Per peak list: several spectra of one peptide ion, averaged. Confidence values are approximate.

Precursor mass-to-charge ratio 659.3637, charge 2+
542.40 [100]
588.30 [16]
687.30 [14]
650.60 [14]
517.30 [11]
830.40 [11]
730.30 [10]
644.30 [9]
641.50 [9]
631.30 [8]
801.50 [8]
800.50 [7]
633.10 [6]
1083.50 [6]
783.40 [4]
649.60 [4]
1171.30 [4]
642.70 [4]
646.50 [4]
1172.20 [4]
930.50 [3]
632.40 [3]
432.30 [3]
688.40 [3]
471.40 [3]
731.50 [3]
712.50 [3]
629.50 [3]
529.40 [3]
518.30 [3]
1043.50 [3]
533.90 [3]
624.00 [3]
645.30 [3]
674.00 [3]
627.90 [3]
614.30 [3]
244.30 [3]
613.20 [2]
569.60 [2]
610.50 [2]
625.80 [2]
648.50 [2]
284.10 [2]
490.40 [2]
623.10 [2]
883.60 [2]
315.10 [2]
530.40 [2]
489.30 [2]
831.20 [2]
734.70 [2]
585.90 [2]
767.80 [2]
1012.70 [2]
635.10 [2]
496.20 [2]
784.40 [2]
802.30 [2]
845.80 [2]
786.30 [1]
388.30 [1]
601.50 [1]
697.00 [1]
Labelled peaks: y4 = 517.30 | y5 +A = 588.30 | y6 +V = 687.30 | y7 +L = 800.50 | y9 +PW = 1083.50 | y9++ = 542.40 | b5 = 631.30 | b6 +V = 730.30 | b7 +A = 801.50 | b8 +E = 930.50 | b9 +L = 1043.50 | b5-H2O = 613.20 | b6-H2O = 712.50 | precursor-H2O++ = 650.60 | b5 M+1 = 632.40 | y6 M+1 = 688.40
Possible identities:
1. FSPWLVAELQK (99%)
Mods: none | Monoisotopic mass: 1316.7129 Da | Explained intensity: 60% | Cleavages seen: 7 of 10 | Protein: Subtilase-type proteinase psp3 (psp3, Q9UTS0) | Residues: 136-146 | Protein's organism: Schizosaccharomyces pombe | Order not shown by the fragments: F1-S2, P3-W4, Q10-K11

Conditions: Organism: Schizosaccharomyces pombe. For these spectra the fragmentation method was CID. Fragment tolerance: 0.5 m/z.